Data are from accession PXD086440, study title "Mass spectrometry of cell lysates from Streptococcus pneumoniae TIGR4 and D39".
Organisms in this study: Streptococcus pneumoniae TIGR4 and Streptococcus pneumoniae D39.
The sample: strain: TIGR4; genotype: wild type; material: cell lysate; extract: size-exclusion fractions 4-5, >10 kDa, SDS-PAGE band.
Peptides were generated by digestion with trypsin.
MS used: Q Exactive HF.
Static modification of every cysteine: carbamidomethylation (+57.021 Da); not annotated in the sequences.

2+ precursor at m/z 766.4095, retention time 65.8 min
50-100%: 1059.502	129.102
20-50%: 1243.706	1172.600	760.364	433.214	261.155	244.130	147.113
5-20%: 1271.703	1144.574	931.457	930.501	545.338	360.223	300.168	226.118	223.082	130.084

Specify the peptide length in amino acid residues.
Length: 13 residues.

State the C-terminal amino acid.
The residue is lysine (K).

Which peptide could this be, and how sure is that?
RFEPTELGEIVNK (confidence 99%)

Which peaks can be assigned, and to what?
y1-H2O: 129.102
y1-NH3: 130.084
y1: 147.113
y2-NH3: 244.130
y2: 261.155
y3: 360.223
b3: 433.214
b6: 760.364
b9: 1059.502
b10: 1172.600

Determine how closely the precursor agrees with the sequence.
Expected m/z 766.4094; deviation +0.2 ppm.

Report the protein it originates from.
DNA topoisomerase 1 (topA, A0A0H2ZPV8, Streptococcus pneumoniae), residues 502 to 514.

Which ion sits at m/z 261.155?
mz=261.155; ion=y2; description=the last 2 residues (NK), charge 1+

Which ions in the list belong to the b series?
b3, b6, b9 and b10.